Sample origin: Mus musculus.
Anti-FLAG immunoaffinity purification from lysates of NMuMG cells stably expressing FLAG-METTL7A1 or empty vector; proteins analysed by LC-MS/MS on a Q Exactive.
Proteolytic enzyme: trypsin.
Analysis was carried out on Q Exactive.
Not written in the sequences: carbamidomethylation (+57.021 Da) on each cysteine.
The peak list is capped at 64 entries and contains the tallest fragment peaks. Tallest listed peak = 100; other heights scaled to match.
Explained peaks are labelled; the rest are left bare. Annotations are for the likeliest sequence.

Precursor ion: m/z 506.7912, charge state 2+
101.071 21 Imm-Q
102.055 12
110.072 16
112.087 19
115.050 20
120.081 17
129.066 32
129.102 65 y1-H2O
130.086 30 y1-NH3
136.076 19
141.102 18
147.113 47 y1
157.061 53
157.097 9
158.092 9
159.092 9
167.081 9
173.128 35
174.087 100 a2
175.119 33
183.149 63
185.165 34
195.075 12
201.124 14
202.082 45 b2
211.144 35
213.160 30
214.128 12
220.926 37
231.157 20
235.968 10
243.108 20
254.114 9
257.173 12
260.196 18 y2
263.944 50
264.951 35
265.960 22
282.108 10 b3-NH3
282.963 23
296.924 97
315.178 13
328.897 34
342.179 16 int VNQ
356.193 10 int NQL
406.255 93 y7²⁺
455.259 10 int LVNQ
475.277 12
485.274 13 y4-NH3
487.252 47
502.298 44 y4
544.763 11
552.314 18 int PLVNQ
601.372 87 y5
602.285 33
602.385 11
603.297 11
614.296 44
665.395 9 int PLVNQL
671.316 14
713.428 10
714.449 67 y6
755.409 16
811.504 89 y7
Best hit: NSPLVNQLK (secure)
PTMs: none | Molecular formula: C44H77N13O14 | Calculated mass: 1011.5713 Da | Intensity explained: 42% | From protein: RIKEN cDNA 2900026A02 gene (2900026A02Rik, A0A1B0GR85) | Location: 1472-1480 | Taxon: Mus musculus | Precursor neutral mass: 1011.568 Da | Residues whose order the peaks leave open: N1-S2, N6-Q7